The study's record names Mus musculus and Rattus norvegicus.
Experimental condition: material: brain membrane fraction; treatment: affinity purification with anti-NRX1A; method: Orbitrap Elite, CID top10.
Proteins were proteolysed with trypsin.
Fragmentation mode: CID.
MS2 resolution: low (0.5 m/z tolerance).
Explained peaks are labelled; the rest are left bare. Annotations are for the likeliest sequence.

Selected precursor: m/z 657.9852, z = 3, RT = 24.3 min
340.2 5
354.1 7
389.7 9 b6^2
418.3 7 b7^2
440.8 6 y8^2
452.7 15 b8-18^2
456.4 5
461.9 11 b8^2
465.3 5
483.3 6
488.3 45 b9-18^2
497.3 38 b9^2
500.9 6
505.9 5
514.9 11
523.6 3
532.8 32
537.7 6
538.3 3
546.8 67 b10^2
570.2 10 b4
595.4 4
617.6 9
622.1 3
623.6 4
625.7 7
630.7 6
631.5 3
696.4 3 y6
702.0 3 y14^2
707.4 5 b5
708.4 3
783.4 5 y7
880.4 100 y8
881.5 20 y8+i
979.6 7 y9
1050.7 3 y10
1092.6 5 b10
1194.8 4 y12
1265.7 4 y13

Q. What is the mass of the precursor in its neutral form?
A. Neutral mass: 1970.934 Da; formula: (m/z − 1.00728) × 3.

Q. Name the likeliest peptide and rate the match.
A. M(ox)REHHAGSAVPSTYAVSR
Probability correct: 99%

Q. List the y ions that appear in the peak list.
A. y6, y7, y8, y9, y10, y12, y13 and y14.

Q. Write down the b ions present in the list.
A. b4, b5, b6, b7, b8, b9 and b10.